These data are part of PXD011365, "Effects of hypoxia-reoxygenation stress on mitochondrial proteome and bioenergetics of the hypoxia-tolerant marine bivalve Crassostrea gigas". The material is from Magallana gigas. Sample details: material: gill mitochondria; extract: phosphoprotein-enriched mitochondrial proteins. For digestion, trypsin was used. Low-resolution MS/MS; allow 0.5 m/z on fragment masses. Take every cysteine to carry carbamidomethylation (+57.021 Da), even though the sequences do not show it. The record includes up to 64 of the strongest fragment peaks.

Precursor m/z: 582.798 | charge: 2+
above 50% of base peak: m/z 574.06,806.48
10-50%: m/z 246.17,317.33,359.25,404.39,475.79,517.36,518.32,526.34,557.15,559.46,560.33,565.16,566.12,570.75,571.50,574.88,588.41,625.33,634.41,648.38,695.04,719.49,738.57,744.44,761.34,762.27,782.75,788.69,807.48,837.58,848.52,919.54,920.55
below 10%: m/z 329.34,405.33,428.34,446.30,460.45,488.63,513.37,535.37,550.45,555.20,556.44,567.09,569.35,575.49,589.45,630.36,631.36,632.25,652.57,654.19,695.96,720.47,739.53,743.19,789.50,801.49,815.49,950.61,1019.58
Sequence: MNISMAISAAR - 99%
Modifications: none; Share of listed intensity explained: 58%; Backbone bonds with an ion: 7 of 10; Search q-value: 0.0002; Stretches of unproven order: M1-N2, A9-R11
What each peak is: 574.06 [p-18(2+)]; 806.48 [y8]; 404.39 [y4]; 517.36 [y5]; 246.17 [b2 or y2]; 919.54 [y9]; 719.49 [y7]; 807.48 [y8+i]; 761.34 [b7]; 588.41 [y6]; 359.25 [b3]; 920.55 [y9+i]; 744.44 [b7-17]; 560.33 [b5-17]; 648.38 [b6]; 317.33 [y3]; 518.32 [y5+i]; 848.52 [b8]; 762.27 [b7+i]; 631.36 [b6-17]; 446.30 [b4]; 428.34 [b4-18]; 630.36 [b6-18]; 405.33 [y4+i]; 720.47 [y7+i]; 460.45 [y9(2+)]; 589.45 [y6+i]